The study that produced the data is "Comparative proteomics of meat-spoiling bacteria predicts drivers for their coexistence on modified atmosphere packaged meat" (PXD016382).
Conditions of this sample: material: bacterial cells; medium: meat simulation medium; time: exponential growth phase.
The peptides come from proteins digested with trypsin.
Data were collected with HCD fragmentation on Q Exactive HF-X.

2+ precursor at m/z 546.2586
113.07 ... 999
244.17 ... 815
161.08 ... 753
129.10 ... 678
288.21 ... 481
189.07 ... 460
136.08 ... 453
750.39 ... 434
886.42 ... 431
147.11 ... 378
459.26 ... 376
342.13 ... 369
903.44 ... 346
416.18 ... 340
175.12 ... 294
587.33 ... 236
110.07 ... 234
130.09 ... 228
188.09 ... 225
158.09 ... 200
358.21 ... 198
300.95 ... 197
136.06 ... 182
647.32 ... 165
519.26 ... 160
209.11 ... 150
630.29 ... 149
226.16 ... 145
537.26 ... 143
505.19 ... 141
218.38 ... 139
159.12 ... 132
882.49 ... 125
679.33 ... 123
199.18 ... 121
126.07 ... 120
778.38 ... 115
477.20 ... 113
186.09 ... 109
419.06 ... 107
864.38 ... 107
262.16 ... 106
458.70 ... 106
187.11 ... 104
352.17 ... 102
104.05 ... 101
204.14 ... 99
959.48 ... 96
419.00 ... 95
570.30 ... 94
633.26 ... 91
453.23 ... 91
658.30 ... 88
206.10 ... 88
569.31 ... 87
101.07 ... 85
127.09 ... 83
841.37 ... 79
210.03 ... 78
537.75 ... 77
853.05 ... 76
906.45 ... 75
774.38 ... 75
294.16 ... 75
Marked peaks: y1+ 147.11; y2+ 244.17; y3+ 358.21; y4+ 459.26; y5+ 587.33; y6+ 750.39; b3+ 342.13; b4+ 505.19; b5+ 633.26; y1-H2O+ 129.10; y1-NH3+ 130.09; y2-H2O+ 226.16; y5-H2O+ 569.31; y5-NH3+ 570.30; a4+ 477.20; precursor-H2O++ 537.26; precursor-NH3++ 537.75; imm. Q 101.07; imm. M 104.05; imm. H 110.07; imm. Y 136.08
Interpretation: GM[Oxidation]HYQTNPK (moderate, 65%); GMH[Oxidation]YQTNPK (very low, 30%)
Too few site-determining ions to place the modification firmly.
Precursor neutral mass: 1090.503 Da